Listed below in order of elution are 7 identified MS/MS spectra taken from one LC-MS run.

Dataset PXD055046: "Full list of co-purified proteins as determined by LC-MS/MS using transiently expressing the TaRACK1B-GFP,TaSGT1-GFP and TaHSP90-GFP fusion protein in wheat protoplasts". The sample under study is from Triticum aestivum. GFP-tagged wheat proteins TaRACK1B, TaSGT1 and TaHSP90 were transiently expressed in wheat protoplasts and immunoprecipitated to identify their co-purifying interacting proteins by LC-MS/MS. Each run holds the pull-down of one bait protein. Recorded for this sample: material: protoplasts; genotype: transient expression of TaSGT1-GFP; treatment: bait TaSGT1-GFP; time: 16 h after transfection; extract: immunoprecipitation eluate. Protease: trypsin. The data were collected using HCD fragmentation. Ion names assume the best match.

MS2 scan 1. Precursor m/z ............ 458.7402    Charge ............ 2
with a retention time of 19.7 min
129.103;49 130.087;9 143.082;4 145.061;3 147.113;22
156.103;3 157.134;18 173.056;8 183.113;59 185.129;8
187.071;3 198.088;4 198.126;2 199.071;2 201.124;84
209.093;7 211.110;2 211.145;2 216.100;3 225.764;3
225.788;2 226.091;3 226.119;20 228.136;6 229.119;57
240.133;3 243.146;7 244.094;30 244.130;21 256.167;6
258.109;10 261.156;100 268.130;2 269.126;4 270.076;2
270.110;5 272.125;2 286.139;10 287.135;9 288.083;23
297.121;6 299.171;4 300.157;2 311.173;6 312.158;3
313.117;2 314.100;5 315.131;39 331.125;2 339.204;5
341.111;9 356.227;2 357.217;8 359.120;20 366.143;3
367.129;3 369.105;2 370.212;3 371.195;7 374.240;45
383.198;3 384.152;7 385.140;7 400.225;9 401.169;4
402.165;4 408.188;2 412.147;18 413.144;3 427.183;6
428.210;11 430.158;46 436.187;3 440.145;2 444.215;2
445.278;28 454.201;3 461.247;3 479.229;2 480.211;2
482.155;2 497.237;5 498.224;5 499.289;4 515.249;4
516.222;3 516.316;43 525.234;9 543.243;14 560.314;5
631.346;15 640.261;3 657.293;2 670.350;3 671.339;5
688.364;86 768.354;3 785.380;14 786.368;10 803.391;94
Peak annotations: 129.103 y1-H2O, 130.087 y1-NH3, 143.082 internal-AA, 145.061 internal-DG-CO, 147.113 y1, 157.134 internal-AL-CO, 173.056 internal-DG, 185.129 internal-AL, 187.071 internal-DA, 201.124 a2, 211.110 b2-H2O, 228.136 internal-LN, 229.119 b2, 243.146 y2-H2O, 244.094 internal-GDA, 244.130 y2-NH3, 256.167 internal-AAL, 258.109 internal-DAA, 261.156 y2, 268.130 b3-H2O, 286.139 b3, 288.083 internal-DGD, 299.171 internal-ALN, 315.131 internal-GDAA, 356.227 y3-H2O, 357.217 y3-NH3, 359.120 internal-DGDA, 370.212 internal-AALN, 371.195 internal-DAAL, 374.240 y3, 401.169 b4, 445.278 y4, 499.289 y5-NH3, 515.249 a6, 516.316 y5, 525.234 b6-H2O, 543.243 b6, 631.346 y6, 670.350 y7-H2O, 671.339 y7-NH3, 688.364 y7, 785.380 y8-H2O, 786.368 y8-NH3, 803.391 y8
Leading candidate: LDGDAALNK
Match confidence: almost certain
Runners-up: n/a
Precursor error: -0.3 ppm | Order not shown by the fragments: none

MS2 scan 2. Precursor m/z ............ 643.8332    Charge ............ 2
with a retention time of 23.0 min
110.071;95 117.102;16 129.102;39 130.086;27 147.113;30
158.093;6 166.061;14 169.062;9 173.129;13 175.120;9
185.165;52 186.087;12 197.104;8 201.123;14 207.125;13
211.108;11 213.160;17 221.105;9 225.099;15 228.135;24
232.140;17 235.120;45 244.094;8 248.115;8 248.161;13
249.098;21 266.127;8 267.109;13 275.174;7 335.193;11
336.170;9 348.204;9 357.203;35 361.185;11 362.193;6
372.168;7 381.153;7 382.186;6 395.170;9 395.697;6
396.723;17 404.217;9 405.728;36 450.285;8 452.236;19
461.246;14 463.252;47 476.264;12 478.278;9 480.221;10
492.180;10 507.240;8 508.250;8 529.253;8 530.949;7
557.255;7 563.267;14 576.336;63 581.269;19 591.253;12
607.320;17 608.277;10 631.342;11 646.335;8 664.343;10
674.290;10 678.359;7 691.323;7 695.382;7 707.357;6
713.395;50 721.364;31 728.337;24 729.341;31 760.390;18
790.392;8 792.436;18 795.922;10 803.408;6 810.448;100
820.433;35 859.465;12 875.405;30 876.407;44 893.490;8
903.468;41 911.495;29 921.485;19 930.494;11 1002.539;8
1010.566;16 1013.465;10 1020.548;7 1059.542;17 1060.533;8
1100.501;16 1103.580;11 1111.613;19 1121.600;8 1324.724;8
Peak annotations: 129.102 y1-H2O, 130.086 y1-NH3, 147.113 y1, 201.123 y2-NH3, 211.108 b2-NH3, 228.135 b2, 275.174 y3, 404.217 y4, 631.342 y7, 760.390 y8, 859.465 y9, 930.494 y10, 1059.542 y11
Leading candidate: VQEAVEGAVEGAK
Match confidence: highly likely
Runners-up: n/a
Precursor error: +0.4 ppm | Order not shown by the fragments: V1-Q2, G7-V9, G11-A12
Probably mixed in: LVQHENVTVTPHLGASTK, charge 3, m/z 644.35; its peaks: 213.160 b2, 248.161 y2, 335.193 y3, 463.252 y5, 478.278 b4, 576.336 y6, 607.320 b5, 713.395 y7, 721.364 b6, 810.448 y8, 820.433 b7, 911.495 y9, 921.485 b8, 1010.566 y10, 1020.548 b9, 1111.613 y11, 1121.600 b10, 1324.724 y13

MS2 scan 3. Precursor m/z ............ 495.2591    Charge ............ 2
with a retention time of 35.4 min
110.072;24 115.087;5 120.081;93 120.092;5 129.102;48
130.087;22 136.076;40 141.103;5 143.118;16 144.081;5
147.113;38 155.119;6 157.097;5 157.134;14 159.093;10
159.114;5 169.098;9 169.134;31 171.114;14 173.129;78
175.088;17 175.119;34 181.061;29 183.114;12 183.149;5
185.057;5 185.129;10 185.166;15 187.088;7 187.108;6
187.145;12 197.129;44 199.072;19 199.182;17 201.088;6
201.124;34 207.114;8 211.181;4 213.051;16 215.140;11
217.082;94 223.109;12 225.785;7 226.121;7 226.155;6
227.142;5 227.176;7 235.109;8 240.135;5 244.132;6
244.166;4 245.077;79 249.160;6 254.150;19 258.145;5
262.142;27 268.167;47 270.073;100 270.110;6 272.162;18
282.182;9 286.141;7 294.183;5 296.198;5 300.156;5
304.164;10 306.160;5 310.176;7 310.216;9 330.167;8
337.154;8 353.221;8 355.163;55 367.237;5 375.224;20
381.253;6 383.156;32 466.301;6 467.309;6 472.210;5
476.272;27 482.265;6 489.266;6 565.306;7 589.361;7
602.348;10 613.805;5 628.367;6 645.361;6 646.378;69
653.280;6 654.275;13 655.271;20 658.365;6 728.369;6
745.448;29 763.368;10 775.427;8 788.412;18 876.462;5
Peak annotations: 129.102 y1-H2O, 130.087 y1-NH3, 147.113 y1, 217.082 a2, 244.132 y2-H2O, 245.077 b2, 254.150 internal-GLT-H2O, 262.142 y2, 272.162 internal-GLT, 286.141 internal-EVG, 330.167 internal-TLD, 375.224 y3, 383.156 b4-H2O, 476.272 y4, 589.361 y5, 628.367 y6-H2O, 646.378 y6, 745.448 y7
Leading candidate: DEVGLTLDK
Match confidence: almost certain
Runners-up: n/a
Precursor error: -4.1 ppm | Order not shown by the fragments: D1-E2

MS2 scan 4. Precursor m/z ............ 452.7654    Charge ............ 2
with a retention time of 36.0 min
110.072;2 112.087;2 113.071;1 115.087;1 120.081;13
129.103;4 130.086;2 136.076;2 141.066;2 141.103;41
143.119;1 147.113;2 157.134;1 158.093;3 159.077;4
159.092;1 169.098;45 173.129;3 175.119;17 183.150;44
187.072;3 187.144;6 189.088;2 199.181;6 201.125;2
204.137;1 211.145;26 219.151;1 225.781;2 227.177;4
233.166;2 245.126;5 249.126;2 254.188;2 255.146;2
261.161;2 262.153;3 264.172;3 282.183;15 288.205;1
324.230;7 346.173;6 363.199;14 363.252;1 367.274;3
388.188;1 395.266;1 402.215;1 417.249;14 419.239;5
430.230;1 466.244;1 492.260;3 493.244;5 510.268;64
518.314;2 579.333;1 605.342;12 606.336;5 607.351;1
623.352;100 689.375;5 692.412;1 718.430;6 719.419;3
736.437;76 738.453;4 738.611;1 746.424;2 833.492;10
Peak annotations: 112.087 imm. R-NH3, 120.081 imm. F, 141.103 a2, 158.093 y1-NH3, 169.098 b2, 175.119 y1, 183.150 internal-PL-CO, 189.088 internal-TS, 199.181 internal-LL-CO, 211.145 internal-PL, 227.177 internal-LL, 233.166 internal-LF-CO, 245.126 y2-NH3, 249.126 internal-FT, 254.188 a3, 261.161 internal-LF, 262.153 y2, 264.172 b3-H2O, 282.183 b3, 324.230 internal-PLL, 346.173 y3-NH3, 363.199 y3, 367.274 a4, 395.266 b4, 417.249 y7++, 492.260 y4-H2O, 493.244 y4-NH3, 510.268 y4, 605.342 y5-H2O, 623.352 y5, 718.430 y6-H2O, 736.437 y6, 833.492 y7
Leading candidate: APLLFTSR
Match confidence: almost certain
Runners-up: n/a
Precursor error: -1.7 ppm | Order not shown by the fragments: none

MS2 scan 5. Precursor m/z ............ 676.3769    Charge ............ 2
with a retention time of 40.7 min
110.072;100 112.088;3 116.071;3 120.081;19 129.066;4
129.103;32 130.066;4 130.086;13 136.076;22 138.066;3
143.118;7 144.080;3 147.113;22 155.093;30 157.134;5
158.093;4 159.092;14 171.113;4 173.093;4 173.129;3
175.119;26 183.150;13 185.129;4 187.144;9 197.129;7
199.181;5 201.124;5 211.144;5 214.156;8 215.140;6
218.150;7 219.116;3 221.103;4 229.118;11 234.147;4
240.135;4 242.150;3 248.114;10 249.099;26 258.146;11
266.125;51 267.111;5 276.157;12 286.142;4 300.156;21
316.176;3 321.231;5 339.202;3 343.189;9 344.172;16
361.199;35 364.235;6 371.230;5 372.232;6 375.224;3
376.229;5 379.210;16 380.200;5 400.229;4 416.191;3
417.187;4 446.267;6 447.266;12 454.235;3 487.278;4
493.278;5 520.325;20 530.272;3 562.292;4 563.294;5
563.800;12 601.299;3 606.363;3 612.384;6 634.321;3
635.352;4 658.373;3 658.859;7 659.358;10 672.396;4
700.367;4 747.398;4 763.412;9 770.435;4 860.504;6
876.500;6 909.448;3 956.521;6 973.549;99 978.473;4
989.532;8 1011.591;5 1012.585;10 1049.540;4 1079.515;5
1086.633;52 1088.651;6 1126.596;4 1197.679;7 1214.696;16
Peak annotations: 110.072 imm. H, 112.088 imm. R-NH3, 120.081 imm. F, 158.093 y1-NH3, 175.119 y1, 183.150 internal-LP-CO, 211.144 internal-LP, 214.156 internal-QL-CO, 242.150 internal-QL, 248.114 b2-H2O, 249.099 b2-NH3, 266.125 b2, 339.202 internal-QLP, 361.199 b3-H2O, 379.210 b3, 487.278 y8++, 520.325 y4, 601.299 internal-PIQDF, 635.352 y5, 700.367 internal-PIQDFV, 763.412 y6, 876.500 y7, 956.521 y8-NH3, 973.549 y8, 1086.633 y9, 1214.696 y10
Leading candidate: HQLPIQDFVVR
Match confidence: almost certain
Runners-up: n/a
Precursor error: -1.2 ppm | Order not shown by the fragments: F8-V10

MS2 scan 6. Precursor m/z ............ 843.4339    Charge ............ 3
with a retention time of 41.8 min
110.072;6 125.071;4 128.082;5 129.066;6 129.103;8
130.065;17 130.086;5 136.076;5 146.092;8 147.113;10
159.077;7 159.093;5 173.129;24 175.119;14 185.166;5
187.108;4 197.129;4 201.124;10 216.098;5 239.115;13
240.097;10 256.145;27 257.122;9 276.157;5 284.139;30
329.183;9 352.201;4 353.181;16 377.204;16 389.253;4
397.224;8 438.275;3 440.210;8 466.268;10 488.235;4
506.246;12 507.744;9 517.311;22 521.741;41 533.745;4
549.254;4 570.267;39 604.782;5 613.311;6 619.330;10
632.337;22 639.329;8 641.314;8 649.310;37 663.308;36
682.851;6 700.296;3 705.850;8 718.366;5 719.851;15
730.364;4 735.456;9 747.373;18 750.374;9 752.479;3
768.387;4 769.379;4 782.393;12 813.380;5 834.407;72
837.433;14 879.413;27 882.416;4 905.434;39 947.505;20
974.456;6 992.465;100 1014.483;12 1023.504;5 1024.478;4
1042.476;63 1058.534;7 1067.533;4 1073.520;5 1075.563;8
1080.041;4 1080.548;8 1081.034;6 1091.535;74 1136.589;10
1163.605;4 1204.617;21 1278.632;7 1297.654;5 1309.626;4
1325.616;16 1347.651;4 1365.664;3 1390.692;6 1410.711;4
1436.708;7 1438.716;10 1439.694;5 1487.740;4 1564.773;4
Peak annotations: 129.103 y1-H2O, 130.086 y1-NH3, 147.113 y1, 239.115 b2-H2O, 240.097 b2-NH3, 257.122 b2, 276.157 y2, 329.183 internal-QLS, 352.201 b3-H2O, 353.181 b3-NH3, 377.204 y3, 466.268 b4-NH3, 488.235 y4-H2O, 506.246 y4, 619.330 y5, 639.329 b11-H2O++, 682.851 b12-H2O++, 718.366 b13-H2O++, 730.364 y6-NH3, 735.456 b6-NH3, 752.479 b6, 782.393 b14-H2O++, 837.433 parent-H2O+++, 947.505 y8, 1023.504 y18++, 1058.534 y9-NH3, 1075.563 y9, 1080.041 y19++, 1080.548 y19++ M+1, 1136.589 y20++, 1163.605 b10-NH3, 1278.632 b11-NH3, 1365.664 b12-NH3, 1436.708 b13-NH3, 1564.773 b14-NH3
Leading candidate: QQLLLRPESDDSAQLSQIETEK
Match confidence: almost certain
Runners-up: n/a
Precursor error: +1.3 ppm | Order not shown by the fragments: L5-R6, P7-A13, L15-Q17

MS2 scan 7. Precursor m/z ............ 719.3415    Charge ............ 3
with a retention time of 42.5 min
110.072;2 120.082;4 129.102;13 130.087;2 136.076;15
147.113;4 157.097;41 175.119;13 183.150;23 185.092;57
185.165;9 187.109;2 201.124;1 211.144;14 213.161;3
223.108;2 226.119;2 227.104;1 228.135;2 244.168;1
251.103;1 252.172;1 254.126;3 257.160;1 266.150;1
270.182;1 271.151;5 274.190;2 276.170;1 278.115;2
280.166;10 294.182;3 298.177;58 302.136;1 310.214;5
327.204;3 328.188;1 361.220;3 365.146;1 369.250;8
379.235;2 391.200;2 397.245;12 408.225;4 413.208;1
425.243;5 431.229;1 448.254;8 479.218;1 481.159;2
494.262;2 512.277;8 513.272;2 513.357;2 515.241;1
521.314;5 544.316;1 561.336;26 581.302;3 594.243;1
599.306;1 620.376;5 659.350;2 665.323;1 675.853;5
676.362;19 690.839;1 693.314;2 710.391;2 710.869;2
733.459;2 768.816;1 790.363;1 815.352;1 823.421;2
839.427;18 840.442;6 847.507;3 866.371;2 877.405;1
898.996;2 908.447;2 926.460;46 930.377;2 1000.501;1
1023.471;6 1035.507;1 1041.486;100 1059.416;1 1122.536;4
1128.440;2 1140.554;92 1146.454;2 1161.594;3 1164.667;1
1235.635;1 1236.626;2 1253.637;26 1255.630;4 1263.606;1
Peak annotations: 120.082 imm. F, 129.102 y1-H2O, 130.087 y1-NH3, 136.076 imm. Y, 147.113 y1, 254.126 b2-NH3, 271.151 b2, 276.170 y2-H2O, 294.182 y2, 391.200 y3-NH3, 408.225 y3, 515.241 b4, 521.314 y4, 620.376 y5, 733.459 y6, 768.816 b13++, 815.352 b7, 847.507 y7, 866.371 b8-CH4SO, 930.377 b8, 1059.416 b9, 1128.440 b10-H2O, 1146.454 b10
Leading candidate: NRPM(+15.99)QGDDESYNLVLNFK
Match confidence: highly likely
Runners-up: n/a
Precursor error: +1.0 ppm | Order not shown by the fragments: N1-R2, P3-M4, Q5-D7